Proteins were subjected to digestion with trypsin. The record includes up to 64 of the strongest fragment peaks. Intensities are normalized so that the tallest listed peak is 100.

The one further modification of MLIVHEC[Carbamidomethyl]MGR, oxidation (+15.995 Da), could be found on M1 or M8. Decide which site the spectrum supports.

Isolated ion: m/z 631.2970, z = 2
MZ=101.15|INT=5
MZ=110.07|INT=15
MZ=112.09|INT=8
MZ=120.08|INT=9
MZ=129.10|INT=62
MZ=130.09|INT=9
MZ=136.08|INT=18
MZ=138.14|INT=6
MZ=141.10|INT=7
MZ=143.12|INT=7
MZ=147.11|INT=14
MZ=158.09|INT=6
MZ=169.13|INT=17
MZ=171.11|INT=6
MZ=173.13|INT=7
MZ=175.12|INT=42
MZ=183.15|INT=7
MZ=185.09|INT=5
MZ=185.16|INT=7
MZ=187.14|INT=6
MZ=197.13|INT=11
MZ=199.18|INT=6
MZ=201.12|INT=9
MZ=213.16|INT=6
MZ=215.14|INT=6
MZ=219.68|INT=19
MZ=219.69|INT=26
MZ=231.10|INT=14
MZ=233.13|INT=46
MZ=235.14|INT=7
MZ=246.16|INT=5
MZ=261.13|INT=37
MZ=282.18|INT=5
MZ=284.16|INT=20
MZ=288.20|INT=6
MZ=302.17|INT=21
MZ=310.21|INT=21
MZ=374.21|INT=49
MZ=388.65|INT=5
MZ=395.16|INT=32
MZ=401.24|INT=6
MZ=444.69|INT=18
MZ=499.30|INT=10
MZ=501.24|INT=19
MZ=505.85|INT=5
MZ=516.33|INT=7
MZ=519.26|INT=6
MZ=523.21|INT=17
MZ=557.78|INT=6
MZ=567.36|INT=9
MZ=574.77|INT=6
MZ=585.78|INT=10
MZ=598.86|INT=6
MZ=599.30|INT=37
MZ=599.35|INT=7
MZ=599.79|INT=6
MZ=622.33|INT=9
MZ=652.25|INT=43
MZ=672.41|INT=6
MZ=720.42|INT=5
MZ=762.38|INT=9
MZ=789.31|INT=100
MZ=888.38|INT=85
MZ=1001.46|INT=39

The modification lies on M1, hence M[Oxidation]LIVHEC[Carbamidomethyl]MGR. The assignment to M1 agrees with b3 at 374.21, y6 at 789.31 and y7 at 888.38, while the assignment to M8 does not.

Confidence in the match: confident, 99%
Assignments:
789.31,y6
888.38,y7
374.21,b3
233.13,a2
652.25,y5
175.12,y1
1001.46,y8
261.13,b2
599.30,precursor-64^2
395.16,y6^2
310.21,b3-64
501.24,y8^2
444.69,y7^2
523.21,y4
110.07,imm(H)
197.13,b2-64
112.09,imm(R-17)
185.16,int. IV-28
158.09,y1-17
557.78,y9^2
213.16,int. IV